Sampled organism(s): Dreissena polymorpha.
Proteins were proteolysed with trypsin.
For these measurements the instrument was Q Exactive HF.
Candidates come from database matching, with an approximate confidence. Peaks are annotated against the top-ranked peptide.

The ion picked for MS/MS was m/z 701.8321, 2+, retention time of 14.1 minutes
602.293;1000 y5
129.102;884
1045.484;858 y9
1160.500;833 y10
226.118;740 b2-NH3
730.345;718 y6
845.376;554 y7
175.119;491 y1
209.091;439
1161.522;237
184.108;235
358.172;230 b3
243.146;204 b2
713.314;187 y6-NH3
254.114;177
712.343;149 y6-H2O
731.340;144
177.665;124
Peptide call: NKDSLDQPSQDR (prob. 0.99)
Modified residues: none; Molecular formula: C55H91N19O24; Calculated mass: 1401.6484 Da; Precursor error: +0.9 ppm; From protein: Uncharacterized protein (DPMN_083582, A0A9D3YCQ3); Protein positions: 174-185; Neutral mass: 1401.650 Da; Order not fixed by the main ion series: N1-K2, S4-L5, P8-D11